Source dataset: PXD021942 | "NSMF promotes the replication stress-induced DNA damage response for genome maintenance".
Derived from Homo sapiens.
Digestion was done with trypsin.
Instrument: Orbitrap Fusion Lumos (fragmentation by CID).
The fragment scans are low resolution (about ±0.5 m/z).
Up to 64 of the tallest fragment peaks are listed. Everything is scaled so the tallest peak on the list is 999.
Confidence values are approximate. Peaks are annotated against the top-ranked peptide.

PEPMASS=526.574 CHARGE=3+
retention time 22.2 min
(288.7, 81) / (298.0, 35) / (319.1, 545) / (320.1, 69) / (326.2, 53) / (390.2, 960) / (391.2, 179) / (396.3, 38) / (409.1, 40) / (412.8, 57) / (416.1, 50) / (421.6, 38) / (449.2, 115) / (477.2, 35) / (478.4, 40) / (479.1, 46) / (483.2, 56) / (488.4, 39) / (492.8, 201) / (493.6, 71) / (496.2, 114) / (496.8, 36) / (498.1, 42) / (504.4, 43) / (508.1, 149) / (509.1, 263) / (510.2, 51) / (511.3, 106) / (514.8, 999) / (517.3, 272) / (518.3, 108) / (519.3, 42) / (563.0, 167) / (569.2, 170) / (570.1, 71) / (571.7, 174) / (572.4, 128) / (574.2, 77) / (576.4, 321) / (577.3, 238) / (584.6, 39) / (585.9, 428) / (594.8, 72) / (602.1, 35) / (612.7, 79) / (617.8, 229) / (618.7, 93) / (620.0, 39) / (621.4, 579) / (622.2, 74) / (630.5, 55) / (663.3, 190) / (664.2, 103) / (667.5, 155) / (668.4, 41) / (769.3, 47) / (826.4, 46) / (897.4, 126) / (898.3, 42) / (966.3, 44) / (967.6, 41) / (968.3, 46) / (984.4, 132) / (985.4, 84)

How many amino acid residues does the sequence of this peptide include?
Residues: 14.

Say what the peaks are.
319.1,y3
390.2,y4
576.4,y5
288.7,y5^2
663.3,y6
396.3,y7^2
496.2,y9^2
617.8,y11^2
667.5,y12^2
594.8,b10^2
326.2,b3-H2O
569.2,b5-H2O
897.4,b8-H2O
449.2,b8-H2O^2
984.4,b9-H2O
492.8,b9-H2O^2
585.9,b10-H2O^2
621.4,b11-H2O^2
391.2,y4 iso1
664.2,y6 iso1
898.3,b8-H2O iso1
985.4,b9-H2O iso1

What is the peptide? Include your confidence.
{"EDVSRPCQSWAGSR": "firm, 99%"}

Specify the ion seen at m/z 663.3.
m/z 663.3 represents y6, namely the last 6 residues (SWAGSR), charge 1+.

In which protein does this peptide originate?
NMDA receptor synaptonuclear signaling and neuronal migration factor (NSMF, Q6X4W1), residues 148 to 161.

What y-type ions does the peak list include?
y3, y4, y5, y6, y7, y9, y11 and y12.